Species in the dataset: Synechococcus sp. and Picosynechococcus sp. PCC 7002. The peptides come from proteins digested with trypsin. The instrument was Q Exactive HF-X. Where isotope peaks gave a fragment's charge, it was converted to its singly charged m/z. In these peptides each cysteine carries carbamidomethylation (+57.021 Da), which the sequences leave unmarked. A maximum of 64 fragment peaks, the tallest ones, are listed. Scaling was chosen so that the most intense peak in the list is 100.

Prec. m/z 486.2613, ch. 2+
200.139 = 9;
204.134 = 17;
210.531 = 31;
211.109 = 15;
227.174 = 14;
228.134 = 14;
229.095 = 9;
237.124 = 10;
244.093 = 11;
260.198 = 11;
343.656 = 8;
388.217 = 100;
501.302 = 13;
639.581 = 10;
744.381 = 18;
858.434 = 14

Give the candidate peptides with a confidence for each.
LNNELPSGK
Probability: 0.99

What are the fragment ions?
200.139 (a2) | 204.134 (y2) | 211.109 (b2-NH3) | 228.134 (b2) | 229.095 (int(NN)) | 244.093 (int(NE)) | 388.217 (y4) | 501.302 (y5) | 744.381 (y7) | 858.434 (y8)

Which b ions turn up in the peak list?
b2.